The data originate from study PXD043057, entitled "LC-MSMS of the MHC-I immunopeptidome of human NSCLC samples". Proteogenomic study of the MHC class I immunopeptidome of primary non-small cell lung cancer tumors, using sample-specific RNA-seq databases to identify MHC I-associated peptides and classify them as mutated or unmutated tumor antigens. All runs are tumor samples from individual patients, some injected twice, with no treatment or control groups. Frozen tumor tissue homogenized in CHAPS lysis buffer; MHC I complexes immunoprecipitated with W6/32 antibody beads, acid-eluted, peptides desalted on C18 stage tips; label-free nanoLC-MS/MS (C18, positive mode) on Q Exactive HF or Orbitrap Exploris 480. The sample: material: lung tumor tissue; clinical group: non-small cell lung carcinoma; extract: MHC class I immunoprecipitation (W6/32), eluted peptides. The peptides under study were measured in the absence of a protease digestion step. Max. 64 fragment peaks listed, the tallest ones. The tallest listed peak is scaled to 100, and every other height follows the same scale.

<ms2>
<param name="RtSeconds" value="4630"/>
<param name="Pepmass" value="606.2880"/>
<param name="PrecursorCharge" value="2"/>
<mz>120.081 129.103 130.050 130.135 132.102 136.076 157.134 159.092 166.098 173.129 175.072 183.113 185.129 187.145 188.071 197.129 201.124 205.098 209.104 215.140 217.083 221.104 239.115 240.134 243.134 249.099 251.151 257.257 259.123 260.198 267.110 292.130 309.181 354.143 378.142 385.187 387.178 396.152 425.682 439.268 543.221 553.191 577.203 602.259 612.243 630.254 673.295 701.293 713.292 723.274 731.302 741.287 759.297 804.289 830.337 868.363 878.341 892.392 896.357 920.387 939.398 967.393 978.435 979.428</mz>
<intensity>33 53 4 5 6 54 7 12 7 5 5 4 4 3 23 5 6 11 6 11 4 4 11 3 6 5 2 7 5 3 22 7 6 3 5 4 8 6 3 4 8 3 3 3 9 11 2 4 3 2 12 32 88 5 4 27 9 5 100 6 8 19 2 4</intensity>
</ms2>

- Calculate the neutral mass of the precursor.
  First m/z − 1.00728, then × 2: 1210.561 Da.

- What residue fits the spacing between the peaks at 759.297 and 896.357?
  gap=137.060; residue=histidine (H); residue mass=137.059

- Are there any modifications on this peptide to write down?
  No modifications to list.

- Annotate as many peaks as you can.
  120.081 [F immonium]; 132.102 [y_1]; 157.134 [internal AL-CO]; 185.129 [internal AL]; 209.104 [internal HA]; 217.083 [internal SE]; 239.115 [a_2]; 249.099 [b_2-H2O]; 267.110 [b_2]; 354.143 [internal SEH]; 378.142 [b_3-H2O]; 396.152 [b_3]; 543.221 [b_4]; 602.259 [a_5]; 612.243 [b_5-H2O]; 630.254 [b_5]; 731.302 [a_6]; 741.287 [b_6-H2O]; 759.297 [b_6]; 868.363 [a_7]; 878.341 [b_7-H2O]; 896.357 [b_7]; 939.398 [a_8]; 967.393 [b_8]

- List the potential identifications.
  HEEFSEHALL
ID confidence: confident, 99%

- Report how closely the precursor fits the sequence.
  We calculate m/z 606.2882, so the error is -0.3 ppm.